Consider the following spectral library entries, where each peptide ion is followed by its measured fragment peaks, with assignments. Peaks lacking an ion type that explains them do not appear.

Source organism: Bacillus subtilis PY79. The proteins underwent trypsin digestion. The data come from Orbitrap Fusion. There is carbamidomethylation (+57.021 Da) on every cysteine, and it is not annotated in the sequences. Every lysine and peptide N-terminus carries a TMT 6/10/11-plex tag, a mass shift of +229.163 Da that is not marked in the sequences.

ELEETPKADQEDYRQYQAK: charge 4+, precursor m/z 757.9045
136.076(5) <imm. Y>
230.171(22) <intact tag>
331.218(4) <a1>
359.213(8) <b1>
376.276(9) <y1>
444.303(2) <a2>
447.314(7) <y2>
472.298(4) <b2>
558.346(2) <y3-NH3>
575.373(4) <y3>
601.341(6) <b3>
641.383(2) <internal-PKAD>
702.388(2) <a4>
730.384(9) <b4>
738.435(5) <y4>
803.437(2) <a5>
828.401(3) <y11-NH3 2+>
831.431(8) <b5>
849.465(2) <y5-NH3>
866.493(5) <y5>
1005.571(2) <y6-NH3>
1022.595(2) <y6>
1168.632(2) <y7-NH3>
1185.659(100) <y7>
1257.750(3) <a7>
1285.743(4) <b7>
1300.687(5) <y8>
1356.779(3) <b8>
1471.807(18) <b9>
1540.768(2) <y10-NH3>
1557.790(7) <y10>
1599.867(2) <b10>
1700.909(2) <a11>
1728.909(4) <b11>
1825.920(2) <b12-H2O>
1843.934(29) <b12>
2198.166(4) <y14>
Assignment confidence: confident

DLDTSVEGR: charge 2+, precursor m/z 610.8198
102.055(4) <imm. E>
112.087(7) <imm. R-NH3>
158.093(22) <y1-NH3>
175.120(30) <y1>
201.124(4) <internal-LD-CO>
215.115(12) <y2-NH3>
229.119(6) <internal-LD>
230.171(26) <intact tag>
232.141(73) <y2>
344.157(6) <y3-NH3>
345.198(45) <b1>
361.184(6) <y3>
430.288(9) <a2>
458.283(16) <b2>
460.254(5) <y4>
547.286(10) <y5>
573.310(77) <b3>
601.816(8) <prec-H2O 2+>
630.327(10) <y6-H2O>
646.366(4) <a4>
648.334(100) <y6>
656.348(10) <b4-H2O>
674.358(27) <b4>
733.395(17) <a5>
743.380(39) <b5-H2O>
746.334(4) <y7-NH3>
761.390(75) <b5>
763.361(16) <y7>
832.463(13) <a6>
842.449(10) <b6-H2O>
858.436(4) <y8-H2O>
860.458(23) <b6>
876.445(65) <y8>
961.508(6) <a7>
989.501(27) <b7>
Assignment confidence: confident

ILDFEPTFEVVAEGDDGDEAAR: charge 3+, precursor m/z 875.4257
102.055(4) <imm. E>
120.081(26) <imm. F>
171.113(5) <internal-VA>
173.092(3) <internal-AE-CO>
175.119(11) <y1>
181.097(10) <internal-PT-H2O>
199.108(4) <internal-PT>
201.087(9) <internal-AE>
230.171(14) <intact tag>
246.157(3) <y2>
249.124(3) <internal-TF>
277.119(9) <internal-FE>
300.156(5) <internal-VAE>
315.260(3) <a1>
317.194(6) <y3>
343.255(6) <b1>
446.237(16) <y4>
456.339(5) <b2>
475.220(10) <internal-FEPT>
571.367(25) <b3>
618.285(27) <y6>
716.292(3) <y7-NH3>
718.435(17) <b4>
733.313(20) <y7>
819.482(11) <a5>
847.477(100) <b5>
848.337(4) <y8>
905.360(19) <y9>
1016.393(3) <y10-H2O>
1017.582(3) <a7>
1027.566(29) <b7-H2O>
1034.402(9) <y10>
1045.576(21) <b7>
1105.439(17) <y11>
1174.639(5) <b8-H2O>
1192.645(5) <b8>
1204.509(8) <y12>
1321.688(13) <b9>
Assignment confidence: confident

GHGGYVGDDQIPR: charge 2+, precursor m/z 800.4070
110.071(18) <imm. H>
136.076(8) <imm. Y>
158.092(6) <y1-NH3>
175.119(27) <y1>
230.171(100) <intact tag>
255.146(42) <y2-NH3>
259.197(6) <a1>
272.172(27) <y2>
287.192(18) <b1>
396.257(15) <a2>
416.142(7) <internal-GDDQ>
424.252(11) <b2>
481.274(11) <b3>
486.741(7) <b8 2+>
495.305(11) <y4-H2O>
496.290(12) <y4-NH3>
513.317(71) <y4>
538.295(15) <b4>
544.256(9) <b9 2+>
628.344(43) <y5>
673.366(15) <a5>
701.361(23) <b5>
899.459(6) <y8>
972.481(19) <b8>
1087.507(32) <b9>
1176.573(21) <y11>
1187.563(6) <a10>
1215.569(9) <b10>
Assignment confidence: confident

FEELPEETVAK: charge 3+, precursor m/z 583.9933
102.055(7) <imm. E>
120.081(9) <imm. F>
173.129(6) <internal-TV-CO>
199.108(12) <internal-PE-CO>
201.124(4) <internal-TV>
227.103(21) <internal-PE>
230.171(33) <intact tag>
356.146(10) <internal-PEE>
376.277(45) <y1>
377.240(6) <b1>
447.314(97) <y2>
478.288(4) <a2>
506.283(19) <b2>
546.383(22) <y3>
607.331(18) <a3>
635.326(100) <b3>
647.431(15) <y4>
720.415(18) <a4>
748.410(92) <b4>
758.461(5) <y5-H2O>
776.474(6) <y5>
887.505(3) <y6-H2O>
946.510(5) <a6>
974.505(19) <b6>
1103.548(7) <b7>
1186.584(8) <b8-H2O>
Assignment confidence: confident